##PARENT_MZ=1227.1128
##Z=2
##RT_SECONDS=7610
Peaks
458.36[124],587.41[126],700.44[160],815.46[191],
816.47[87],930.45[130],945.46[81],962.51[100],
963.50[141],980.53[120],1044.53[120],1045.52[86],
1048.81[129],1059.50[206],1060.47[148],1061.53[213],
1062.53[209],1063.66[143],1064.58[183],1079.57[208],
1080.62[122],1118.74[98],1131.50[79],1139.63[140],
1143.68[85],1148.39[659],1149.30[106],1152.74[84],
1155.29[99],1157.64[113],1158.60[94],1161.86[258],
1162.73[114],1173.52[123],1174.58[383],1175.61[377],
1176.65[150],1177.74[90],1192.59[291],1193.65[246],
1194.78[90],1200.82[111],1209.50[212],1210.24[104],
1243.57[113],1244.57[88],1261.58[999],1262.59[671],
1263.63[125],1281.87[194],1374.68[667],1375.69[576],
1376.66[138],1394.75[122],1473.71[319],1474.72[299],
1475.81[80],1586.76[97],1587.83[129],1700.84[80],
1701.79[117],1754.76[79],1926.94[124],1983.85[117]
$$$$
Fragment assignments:
458.36,y4
587.41,y5 +E
700.44,y6 +L
815.46,y7 +D
930.45,y8 +D
1059.50,y9 +E
1174.58,y10 +D
1261.58,y11 +S
1374.68,y12 +I
1473.71,y13 +V
1586.76,y14 +L
1700.84,y15 +N
1148.39,y22^2
980.53,b11
1079.57,b12 +V
1192.59,b13 +I
1394.75,b15 +SD
1243.57,y11-H2O
962.51,b11-H2O
963.50,b11-NH3
1061.53,b12-H2O
816.47,y7 iso1
1060.47,y9 iso1
1080.62,b12 iso1
1193.65,b13 iso1
1262.59,y11 iso1
1375.69,y12 iso1
1474.72,y13 iso1
Potential peptides:
1) TGPAGSGPQNLVISDEDDLEAVRL, 0.99
Formula: C103H169N29O40 | Monoisotopic mass: 2452.2082 Da | Precursor mass error: +1.2 ppm | Share of listed intensity explained: 62% | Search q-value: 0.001 | From protein: FRAS1-related extracellular matrix protein 2 (FREM2, Q5SZK8) | Protein positions: 458-481 | Organism: Homo sapiens | Residues the ladder does not order: T1-G2, P3-Q9, A21-L24

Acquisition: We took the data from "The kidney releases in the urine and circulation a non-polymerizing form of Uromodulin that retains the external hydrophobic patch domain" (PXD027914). Species sampled: Homo sapiens. The sample: method: Orbitrap Fusion Lumos, chymotrypsin digest, CID. For digestion, chymotrypsin was used. The spectra were recorded with CID fragmentation. Fragment tolerance: 0.5 m/z.